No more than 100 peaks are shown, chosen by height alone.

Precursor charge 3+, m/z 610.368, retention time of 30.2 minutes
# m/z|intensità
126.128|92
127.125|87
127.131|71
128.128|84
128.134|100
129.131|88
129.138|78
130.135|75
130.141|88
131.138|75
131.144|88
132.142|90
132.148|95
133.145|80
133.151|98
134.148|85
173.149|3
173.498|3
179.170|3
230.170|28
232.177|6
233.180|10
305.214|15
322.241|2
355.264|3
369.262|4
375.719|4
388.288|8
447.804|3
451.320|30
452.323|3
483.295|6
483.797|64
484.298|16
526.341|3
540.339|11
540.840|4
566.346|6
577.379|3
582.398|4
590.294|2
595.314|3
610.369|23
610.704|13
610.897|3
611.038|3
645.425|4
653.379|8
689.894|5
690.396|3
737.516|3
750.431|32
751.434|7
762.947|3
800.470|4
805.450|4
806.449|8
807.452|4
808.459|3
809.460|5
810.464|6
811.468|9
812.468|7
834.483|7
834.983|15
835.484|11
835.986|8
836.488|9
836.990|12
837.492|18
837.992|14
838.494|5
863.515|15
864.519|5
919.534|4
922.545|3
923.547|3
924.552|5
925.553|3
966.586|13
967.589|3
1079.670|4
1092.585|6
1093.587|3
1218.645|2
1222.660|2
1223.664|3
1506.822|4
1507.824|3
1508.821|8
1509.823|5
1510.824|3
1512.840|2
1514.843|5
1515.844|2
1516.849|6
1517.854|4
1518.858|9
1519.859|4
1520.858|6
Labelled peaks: 126.128 tag reporter, 127.125 tag reporter, 127.131 tag reporter, 128.128 tag reporter, 128.134 tag reporter, 129.131 tag reporter, 129.138 tag reporter, 130.135 tag reporter, 130.141 tag reporter, 131.138 tag reporter, 131.144 tag reporter, 132.142 tag reporter, 132.148 tag reporter, 133.145 tag reporter, 133.151 tag reporter, 134.148 tag reporter, 305.214 whole tag, 369.262 b1++, 375.719 y4++, 451.320 y1, 452.323 y1 M+1, 483.797 b4++, 484.298 b4++ M+1, 540.339 b5++, 540.840 b5++ M+1, 566.346 y2, 610.369 prec+++, 610.704 prec+++ M+1, 611.038 prec+++ M+2, 653.379 y3, 689.894 b8++, 690.396 b8++ M+1, 737.516 b1, 750.431 y4, 751.434 y4 M+1, 863.515 y5, 864.519 y5 M+1, 966.586 b4, 967.589 b4 M+1, 1079.670 b5, 1092.585 y8, 1093.587 y8 M+1
Possible identities:
1. [+304.2071]-K[+304.2071]GGDLPSDK[+304.2071] (0.99)
Bond coverage: 6 of 8; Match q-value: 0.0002; Source protein: Neurofascin (Nfasc, P97685); Location: 283-291; Organism: Rattus norvegicus; Precursor neutral mass: 1828.082 Da; Order not shown by the fragments: G2-D4

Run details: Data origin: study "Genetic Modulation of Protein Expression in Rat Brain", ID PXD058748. Organism: Rattus norvegicus. Sample conditions: material: whole brain. Proteins were proteolysed with trypsin. How were the spectra acquired? On Orbitrap Fusion, using HCD.